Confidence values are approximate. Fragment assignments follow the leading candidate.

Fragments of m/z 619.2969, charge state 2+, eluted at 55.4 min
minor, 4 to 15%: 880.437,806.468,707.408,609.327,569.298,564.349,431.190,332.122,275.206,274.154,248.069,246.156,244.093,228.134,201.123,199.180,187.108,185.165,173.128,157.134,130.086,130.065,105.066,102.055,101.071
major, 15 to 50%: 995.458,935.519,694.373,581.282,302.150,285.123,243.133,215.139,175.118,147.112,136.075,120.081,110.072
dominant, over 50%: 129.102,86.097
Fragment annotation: {"y1": 175.118, "y4": 581.282, "y5": 694.373, "y7": 880.437, "y8": 995.458, "b2": 243.133, "a2": 215.139, "immonium L/I": 86.097, "immonium E": 102.055, "immonium F": 120.081}
Best match: LEDGEIFVC[Carbamidomethyl]R
Assignment confidence: secure
Mods: carbamidomethylation on C9; Formula: C53H84N14O18S; Calculated monoisotopic mass: 1236.5809 Da; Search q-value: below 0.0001; Protein: Farnesoic acid O-methyl transferase domain-containing protein (100123099, A0A7M7G815); Residues: 366-375; Organism: Nasonia vitripennis; Precursor neutral mass: 1236.579 Da

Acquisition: Sample: Nasonia vitripennis. Proteolysis: trypsin. The spectra were recorded on Q Exactive HF.